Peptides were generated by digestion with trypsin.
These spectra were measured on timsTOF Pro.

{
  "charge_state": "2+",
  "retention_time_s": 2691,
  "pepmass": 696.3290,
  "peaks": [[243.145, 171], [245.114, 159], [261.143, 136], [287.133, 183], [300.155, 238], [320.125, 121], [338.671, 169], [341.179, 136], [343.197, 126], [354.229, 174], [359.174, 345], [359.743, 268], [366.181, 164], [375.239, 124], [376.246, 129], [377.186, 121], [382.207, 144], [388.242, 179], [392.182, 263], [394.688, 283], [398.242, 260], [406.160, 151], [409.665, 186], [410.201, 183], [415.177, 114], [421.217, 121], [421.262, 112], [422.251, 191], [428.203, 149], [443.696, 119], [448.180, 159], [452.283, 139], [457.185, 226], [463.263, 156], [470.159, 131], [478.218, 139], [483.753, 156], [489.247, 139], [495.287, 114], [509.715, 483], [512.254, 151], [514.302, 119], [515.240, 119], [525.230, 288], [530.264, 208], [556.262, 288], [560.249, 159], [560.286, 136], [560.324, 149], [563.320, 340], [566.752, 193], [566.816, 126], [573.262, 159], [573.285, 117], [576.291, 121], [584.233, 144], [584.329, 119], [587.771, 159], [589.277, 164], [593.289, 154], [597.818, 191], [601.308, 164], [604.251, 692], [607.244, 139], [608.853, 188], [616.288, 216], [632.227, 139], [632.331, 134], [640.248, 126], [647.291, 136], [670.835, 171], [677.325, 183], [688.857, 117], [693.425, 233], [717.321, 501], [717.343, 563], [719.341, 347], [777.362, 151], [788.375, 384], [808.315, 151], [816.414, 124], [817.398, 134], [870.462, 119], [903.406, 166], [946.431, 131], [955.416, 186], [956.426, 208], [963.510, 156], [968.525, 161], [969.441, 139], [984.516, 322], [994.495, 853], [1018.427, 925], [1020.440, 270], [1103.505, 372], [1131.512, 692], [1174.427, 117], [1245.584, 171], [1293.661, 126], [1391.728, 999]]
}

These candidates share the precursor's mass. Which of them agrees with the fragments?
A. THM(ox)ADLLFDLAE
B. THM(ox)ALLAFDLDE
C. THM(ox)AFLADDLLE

Selected: C, THM(ox)AFLADDLLE. Tally of matched b and y ions: 1 for A, 1 for B and 12 for C.

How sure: 0.99
Identified fragments: b9 at 1018.427 | b5 at 604.251 | b10 at 1131.512 | b6 at 717.343 | b9^2+ at 509.715 | b7 at 788.375 | b6^2+ at 359.174 | b7^2+ at 394.688 | internal LAD at 300.155 | b4 at 457.185 | b8 at 903.406 | y4 at 489.247 | y2 at 261.143